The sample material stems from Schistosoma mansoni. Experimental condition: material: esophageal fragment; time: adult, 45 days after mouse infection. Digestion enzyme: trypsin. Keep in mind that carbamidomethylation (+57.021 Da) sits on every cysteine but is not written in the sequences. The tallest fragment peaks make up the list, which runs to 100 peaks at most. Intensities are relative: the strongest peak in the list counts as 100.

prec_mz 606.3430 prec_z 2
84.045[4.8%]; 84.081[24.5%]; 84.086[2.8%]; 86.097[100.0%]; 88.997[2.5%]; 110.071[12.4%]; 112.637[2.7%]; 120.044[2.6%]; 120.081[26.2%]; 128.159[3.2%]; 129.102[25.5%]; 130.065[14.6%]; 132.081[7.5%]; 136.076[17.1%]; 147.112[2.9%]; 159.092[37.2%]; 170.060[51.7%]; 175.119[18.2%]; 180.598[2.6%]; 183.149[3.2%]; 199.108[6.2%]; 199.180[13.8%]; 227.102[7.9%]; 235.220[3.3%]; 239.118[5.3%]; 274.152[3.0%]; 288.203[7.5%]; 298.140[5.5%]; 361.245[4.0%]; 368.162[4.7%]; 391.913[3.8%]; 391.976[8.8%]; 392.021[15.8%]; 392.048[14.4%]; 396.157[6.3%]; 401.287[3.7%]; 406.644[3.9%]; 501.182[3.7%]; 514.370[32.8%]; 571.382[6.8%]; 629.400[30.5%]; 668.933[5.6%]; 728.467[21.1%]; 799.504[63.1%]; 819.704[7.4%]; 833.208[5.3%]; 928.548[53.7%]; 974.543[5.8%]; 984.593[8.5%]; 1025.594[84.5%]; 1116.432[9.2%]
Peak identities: y1 = 175.119; y2 = 288.203; y3 = 401.287; y4 = 514.370; y5 = 629.400; y6 = 728.467; y7 = 799.504; y8 = 928.548; y9 = 1025.594; int PE-28 = 199.108; int PE = 227.102; int PEA = 298.140; imm E-18 = 84.045; imm L/I = 86.097; imm W = 159.092
Candidate: WPEAVDILLR
Match confidence: almost certain
Alternatives: none
Calculated monoisotopic mass: 1210.6710 Da
Precursor mass error: +0.4 ppm
Explained intensity: 58%
Cleavages seen: 9 of 9
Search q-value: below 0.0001
Precursor neutral mass: 1210.671 Da